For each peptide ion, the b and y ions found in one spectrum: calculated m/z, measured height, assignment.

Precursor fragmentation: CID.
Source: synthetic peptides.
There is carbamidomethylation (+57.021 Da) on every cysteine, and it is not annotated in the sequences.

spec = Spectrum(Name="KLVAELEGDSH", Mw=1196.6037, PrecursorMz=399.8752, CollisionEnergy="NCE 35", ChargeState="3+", peaks=[(122.06,1,"y2(2+)"),(156.08,3,"y1"),(171.13,1,"b3(2+)"),(179.57,1,"y3(2+)"),(208.08,2,"y4(2+)"),(242.19,3,"b2"),(243.11,17,"y2"),(271.17,4,"b5(2+)"),(272.60,12,"y5(2+)"),(327.71,33,"b6(2+)"),(329.15,36,"y6(2+)"),(341.25,17,"b3"),(358.14,6,"y3"),(392.23,3,"b7(2+)"),(393.67,1,"y7(2+)"),(412.29,9,"b4"),(415.16,100,"y4"),(420.74,5,"b8(2+)"),(429.19,7,"y8(2+)"),(478.26,1,"b9(2+)"),(478.72,6,"y9(2+)"),(535.26,3,"y10(2+)"),(541.33,71,"b5"),(544.20,41,"y5"),(654.42,33,"b6"),(657.28,4,"y6"),(783.46,1,"b7"),(786.33,1,"y7"),(840.48,1,"b8"),(857.36,1,"y8")])

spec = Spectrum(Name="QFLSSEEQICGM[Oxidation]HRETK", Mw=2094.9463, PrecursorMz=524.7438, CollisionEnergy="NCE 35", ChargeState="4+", peaks=[(189.11,1,"y3(2+)"),(224.13,1,"y5(3+)"),(248.16,8,"y2"),(267.16,1,"y4(2+)"),(273.14,1,"y6(3+)"),(276.13,3,"b2"),(292.14,1,"y7(3+)"),(335.69,1,"y5(2+)"),(345.49,4,"y8(3+)"),(377.20,1,"y3"),(383.18,12,"y9(3+)"),(389.22,4,"b3"),(409.20,1,"y6(2+)"),(425.87,10,"y10(3+)"),(437.71,12,"y7(2+)"),(468.88,12,"y11(3+)"),(476.25,6,"b4"),(511.90,21,"y12(3+)"),(517.73,60,"y8(2+)"),(533.30,1,"y4"),(540.91,24,"y13(3+)"),(563.28,1,"b5"),(569.92,100,"y14(3+)"),(574.27,44,"y9(2+)"),(607.61,36,"y15(3+)"),(616.94,7,"b15(3+)"),(638.30,43,"y10(2+)"),(650.62,5,"b16(3+)"),(656.64,4,"y16(3+)"),(670.36,3,"y5"),(692.33,6,"b6"),(702.82,27,"y11(2+)"),(767.34,4,"y12(2+)"),(782.33,1,"b13(2+)"),(810.86,3,"y13(2+)"),(817.40,1,"y6"),(821.37,2,"b7"),(854.37,3,"y14(2+)"),(860.38,1,"b14(2+)"),(874.42,1,"y7"),(949.43,3,"b8"),(1034.45,1,"y8"),(1062.51,1,"b9"),(1147.53,1,"y9")])

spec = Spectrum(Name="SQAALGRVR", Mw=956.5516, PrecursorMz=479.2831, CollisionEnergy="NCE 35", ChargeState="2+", peaks=[(175.12,84,"y1"),(216.10,95,"b2"),(244.16,8,"y4(2+)"),(274.19,30,"y2"),(287.14,90,"b3"),(336.22,35,"y6(2+)"),(342.69,6,"b7(2+)"),(358.17,54,"b4"),(371.74,83,"y7(2+)"),(392.23,13,"b8(2+)"),(430.29,33,"y3"),(435.77,35,"y8(2+)"),(487.31,82,"y4"),(528.28,6,"b6"),(600.39,51,"y5"),(671.43,54,"y6"),(684.38,58,"b7"),(742.47,71,"y7"),(783.45,100,"b8"),(870.53,1,"y8")])

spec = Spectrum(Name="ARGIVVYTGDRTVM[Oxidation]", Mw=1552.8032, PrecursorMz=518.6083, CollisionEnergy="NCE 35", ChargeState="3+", peaks=[(166.05,26,"y1"),(228.15,1,"b2"),(249.16,3,"b5(2+)"),(265.12,7,"y2"),(285.17,8,"b3"),(298.70,7,"b6(2+)"),(319.15,2,"y5(2+)"),(347.66,9,"y6(2+)"),(366.17,18,"y3"),(380.23,11,"b7(2+)"),(398.19,39,"y7(2+)"),(398.25,39,"b4"),(430.75,73,"b8(2+)"),(479.72,14,"y8(2+)"),(497.32,29,"b5"),(522.27,1,"y4"),(529.25,3,"y9(2+)"),(578.79,4,"y10(2+)"),(594.83,3,"b11(2+)"),(596.39,42,"b6"),(635.33,1,"y11(2+)"),(637.30,17,"y5"),(694.89,100,"b13(2+)"),(759.45,19,"b7"),(795.37,14,"y7"),(860.50,3,"b8"),(917.52,1,"b9"),(958.43,2,"y8"),(1032.55,1,"b10")])

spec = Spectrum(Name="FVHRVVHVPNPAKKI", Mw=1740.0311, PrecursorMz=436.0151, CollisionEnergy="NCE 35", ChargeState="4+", peaks=[(130.10,1,"y3(3+)"),(132.10,3,"y1"),(180.77,1,"b4(3+)"),(186.13,2,"y5(3+)"),(224.15,1,"y6(3+)"),(230.17,1,"y4(2+)"),(246.82,10,"b6(3+)"),(247.14,10,"b2"),(260.20,7,"y2"),(270.66,3,"b4(2+)"),(278.69,14,"y5(2+)"),(289.52,1,"y8(3+)"),(320.19,12,"b5(2+)"),(325.53,3,"b8(3+)"),(335.21,10,"y9(3+)"),(335.72,10,"y6(2+)"),(357.88,17,"b9(3+)"),(368.23,4,"y10(3+)"),(369.72,25,"b6(2+)"),(384.20,41,"b3"),(384.24,41,"y7(2+)"),(388.29,11,"y3"),(395.89,23,"b10(3+)"),(401.25,6,"y11(3+)"),(438.25,1,"b7(2+)"),(451.92,2,"b12(3+)"),(453.29,6,"y12(3+)"),(459.33,3,"y4"),(487.79,64,"b8(2+)"),(494.62,4,"b13(3+)"),(498.97,100,"y13(3+)"),(502.31,17,"y9(2+)"),(531.99,9,"y14(3+)"),(536.31,5,"b9(2+)"),(537.32,12,"b14(3+)"),(540.30,5,"b4"),(551.84,4,"y10(2+)"),(556.38,26,"y5"),(593.34,26,"b10(2+)"),(601.37,2,"y11(2+)"),(639.37,5,"b5"),(670.42,2,"y6"),(677.38,3,"b12(2+)"),(738.44,6,"b6"),(741.43,2,"b13(2+)"),(767.48,14,"y7"),(797.49,1,"y14(2+)"),(875.50,2,"b7"),(974.57,3,"b8")])

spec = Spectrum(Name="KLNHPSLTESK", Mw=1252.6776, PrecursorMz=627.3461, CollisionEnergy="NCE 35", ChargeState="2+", peaks=[(234.14,23,"y2"),(242.19,2,"b2"),(339.19,5,"b6(2+)"),(356.23,4,"b3"),(363.19,3,"y3"),(381.21,1,"y7(2+)"),(395.73,1,"b7(2+)"),(446.26,4,"b8(2+)"),(449.74,6,"y8(2+)"),(464.24,11,"y4"),(493.29,57,"b4"),(506.76,20,"y9(2+)"),(510.78,8,"b9(2+)"),(554.29,18,"b10(2+)"),(563.30,47,"y10(2+)"),(577.32,5,"y5"),(590.34,3,"b5"),(664.35,7,"y6"),(677.37,3,"b6"),(761.40,100,"y7"),(790.46,9,"b7"),(891.50,10,"b8"),(898.46,24,"y8"),(1012.51,20,"y9"),(1020.55,54,"b9"),(1107.58,11,"b10"),(1125.59,16,"y10")])

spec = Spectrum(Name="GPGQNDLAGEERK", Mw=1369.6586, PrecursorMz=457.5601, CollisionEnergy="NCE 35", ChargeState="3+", peaks=[(147.11,1,"y1"),(152.11,1,"y2(2+)"),(155.08,4,"b2"),(212.10,2,"b3"),(216.63,1,"y3(2+)"),(281.15,1,"y4(2+)"),(303.21,3,"y2"),(309.66,5,"y5(2+)"),(340.16,3,"b4"),(345.18,4,"y6(2+)"),(401.72,7,"y7(2+)"),(432.26,3,"y3"),(459.24,1,"y8(2+)"),(516.26,19,"y9(2+)"),(561.30,2,"y4"),(569.23,6,"b6"),(580.29,8,"y10(2+)"),(608.80,100,"y11(2+)"),(612.78,2,"b12(2+)"),(618.32,8,"y5"),(657.33,1,"y12(2+)"),(682.32,3,"b7"),(689.36,4,"y6"),(753.35,1,"b8"),(802.44,1,"y7"),(810.37,1,"b9"),(917.47,1,"y8"),(939.42,1,"b10"),(1031.51,1,"y9"),(1068.46,1,"b11")])

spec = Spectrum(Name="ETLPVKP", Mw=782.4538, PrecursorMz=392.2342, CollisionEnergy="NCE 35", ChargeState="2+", peaks=[(116.07,5,"y1"),(220.65,21,"y4(2+)"),(231.10,2,"b2"),(244.17,24,"y2"),(277.19,4,"y5(2+)"),(334.70,1,"b6(2+)"),(343.23,7,"y3"),(344.18,4,"b3"),(440.29,100,"y4"),(441.23,33,"b4"),(540.30,1,"b5"),(553.37,5,"y5"),(654.42,1,"y6"),(668.40,4,"b6")])

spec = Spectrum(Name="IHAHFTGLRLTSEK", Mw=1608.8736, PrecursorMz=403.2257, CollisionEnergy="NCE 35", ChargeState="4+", peaks=[(126.08,1,"b2(2+)"),(147.11,3,"y1"),(153.75,1,"b4(3+)"),(182.10,1,"y3(2+)"),(230.13,4,"b4(2+)"),(236.46,1,"b6(3+)"),(245.14,1,"y6(3+)"),(251.15,13,"b2"),(255.47,1,"b7(3+)"),(276.16,1,"y2"),(282.84,1,"y7(3+)"),(293.16,1,"b8(3+)"),(301.85,1,"y8(3+)"),(303.66,5,"b5(2+)"),(322.19,1,"b3"),(335.53,1,"y9(3+)"),(345.19,4,"b9(3+)"),(354.18,7,"b6(2+)"),(363.19,1,"y3"),(367.21,1,"y6(2+)"),(382.70,2,"b7(2+)"),(384.55,12,"y10(3+)"),(416.57,1,"b11(3+)"),(423.76,1,"y7(2+)"),(430.24,3,"y11(3+)"),(439.24,2,"b8(2+)"),(452.27,23,"y8(2+)"),(453.92,62,"y12(3+)"),(459.25,12,"b4"),(488.60,17,"b13(3+)"),(499.60,100,"y13(3+)"),(502.79,16,"y9(2+)"),(517.29,1,"b9(2+)"),(576.32,16,"y10(2+)"),(577.32,6,"y5"),(606.31,1,"b5"),(624.35,1,"b11(2+)"),(644.85,6,"y11(2+)"),(667.87,3,"b12(2+)"),(680.37,1,"y12(2+)"),(707.36,1,"b6"),(732.39,1,"b13(2+)"),(846.50,1,"y7"),(877.47,1,"b8"),(903.53,1,"y8"),(1151.64,1,"y10")])

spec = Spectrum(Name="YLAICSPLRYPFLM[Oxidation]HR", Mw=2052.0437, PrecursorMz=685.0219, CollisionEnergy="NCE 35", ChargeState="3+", peaks=[(230.11,1,"y3(2+)"),(277.15,8,"b2"),(312.18,1,"y2"),(348.19,7,"b3"),(360.19,1,"y5(2+)"),(408.71,2,"y6(2+)"),(459.21,1,"y3"),(461.28,2,"b4"),(490.24,1,"y7(2+)"),(537.79,2,"b9(2+)"),(568.30,2,"y8(2+)"),(572.30,2,"y4"),(619.32,3,"b10(2+)"),(621.31,2,"b5"),(673.36,7,"y10(2+)"),(708.34,1,"b6"),(716.88,17,"y11(2+)"),(719.37,2,"y5"),(741.38,1,"b12(2+)"),(796.89,46,"y12(2+)"),(797.93,7,"b13(2+)"),(805.39,1,"b7"),(816.42,3,"y6"),(853.44,28,"y13(2+)"),(871.44,2,"b14(2+)"),(888.96,100,"y14(2+)"),(918.48,1,"b8"),(939.97,1,"b15(2+)"),(945.50,4,"y15(2+)"),(979.48,1,"y7"),(1074.58,1,"b9"),(1135.58,1,"y8"),(1237.64,1,"b10"),(1248.67,1,"y9")])

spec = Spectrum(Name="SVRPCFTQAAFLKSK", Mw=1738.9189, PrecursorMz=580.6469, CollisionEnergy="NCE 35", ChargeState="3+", peaks=[(172.11,1,"b3(2+)"),(187.11,2,"b2"),(220.63,1,"b4(2+)"),(234.14,7,"y2"),(238.17,1,"y4(2+)"),(300.65,2,"b5(2+)"),(311.70,6,"y5(2+)"),(343.21,13,"b3"),(347.22,10,"y6(2+)"),(362.24,8,"y3"),(374.18,6,"b6(2+)"),(382.74,13,"y7(2+)"),(424.71,34,"b7(2+)"),(440.26,3,"b4"),(446.77,5,"y8(2+)"),(475.32,25,"y4"),(488.74,33,"b8(2+)"),(497.29,14,"y9(2+)"),(524.26,83,"b9(2+)"),(559.77,58,"b10(2+)"),(570.82,10,"y10(2+)"),(600.29,16,"b5"),(622.39,60,"y5"),(633.31,14,"b11(2+)"),(650.84,4,"y11(2+)"),(689.85,11,"b12(2+)"),(693.43,100,"y6"),(699.37,13,"y12(2+)"),(747.36,26,"b6"),(753.90,3,"b13(2+)"),(764.47,69,"y7"),(777.42,15,"y13(2+)"),(797.41,9,"b14(2+)"),(848.41,18,"b7"),(892.53,19,"y8"),(976.47,14,"b8"),(993.57,5,"y9"),(1047.50,7,"b9"),(1118.54,5,"b10"),(1140.64,1,"y10"),(1265.61,2,"b11"),(1378.69,2,"b12")])

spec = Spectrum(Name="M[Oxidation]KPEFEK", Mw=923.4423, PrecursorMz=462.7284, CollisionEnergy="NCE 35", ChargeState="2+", peaks=[(147.11,5,"y1"),(276.14,13,"b2"),(276.16,13,"y2"),(325.15,1,"b5(2+)"),(325.16,1,"y5(2+)"),(373.19,1,"b3"),(389.21,5,"y6(2+)"),(389.68,5,"b6(2+)"),(423.22,12,"y3"),(502.23,7,"b4"),(552.27,3,"y4"),(649.30,100,"b5"),(649.32,100,"y5"),(777.41,3,"y6"),(778.34,17,"b6")])

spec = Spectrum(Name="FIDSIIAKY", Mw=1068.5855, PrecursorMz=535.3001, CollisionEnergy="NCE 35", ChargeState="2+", peaks=[(182.08,22,"y1"),(261.16,24,"b2"),(304.19,1,"y5(2+)"),(310.18,15,"y2"),(376.19,11,"b3"),(381.21,19,"y3"),(405.22,1,"y7(2+)"),(444.76,30,"b8(2+)"),(461.77,1,"y8(2+)"),(463.22,6,"b4"),(494.30,34,"y4"),(576.30,15,"b5"),(607.38,7,"y5"),(689.39,14,"b6"),(694.41,13,"y6"),(760.42,22,"b7"),(809.44,100,"y7"),(888.52,47,"b8"),(922.52,3,"y8")])